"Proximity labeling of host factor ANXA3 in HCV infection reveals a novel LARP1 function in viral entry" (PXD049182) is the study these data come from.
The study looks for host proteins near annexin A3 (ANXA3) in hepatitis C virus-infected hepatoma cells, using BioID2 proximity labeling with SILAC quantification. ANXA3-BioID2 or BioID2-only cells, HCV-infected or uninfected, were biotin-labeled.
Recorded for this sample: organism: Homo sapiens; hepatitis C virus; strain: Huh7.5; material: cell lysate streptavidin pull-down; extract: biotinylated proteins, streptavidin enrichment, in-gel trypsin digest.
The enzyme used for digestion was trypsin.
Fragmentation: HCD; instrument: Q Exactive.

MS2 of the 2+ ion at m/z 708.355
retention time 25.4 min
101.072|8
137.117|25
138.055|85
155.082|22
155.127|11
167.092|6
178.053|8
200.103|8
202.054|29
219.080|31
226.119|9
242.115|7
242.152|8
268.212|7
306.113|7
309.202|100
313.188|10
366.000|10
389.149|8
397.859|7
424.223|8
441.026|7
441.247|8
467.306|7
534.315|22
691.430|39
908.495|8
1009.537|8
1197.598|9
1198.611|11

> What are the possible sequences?
AM(+15.99)STTSISSPQPGK(+8.01)
Posterior probability: 99%

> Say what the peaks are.
101.07 Q immonium | 137.12 y1-H2O | 155.08 b2-CH4SO | 155.13 y1 | 219.08 b2 | 242.12 b3-CH4SO | 306.11 b3 | 309.20 y3 | 389.15 b4-H2O | 534.32 y5 | 908.50 y9 | 1009.54 y10

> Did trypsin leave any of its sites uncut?
Zero missed sites.

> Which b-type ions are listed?
b2 and b3.

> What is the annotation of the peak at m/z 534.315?
The ion at m/z 534.315 is y5, corresponding to the last 5 residues (PQPGK), charge 1+.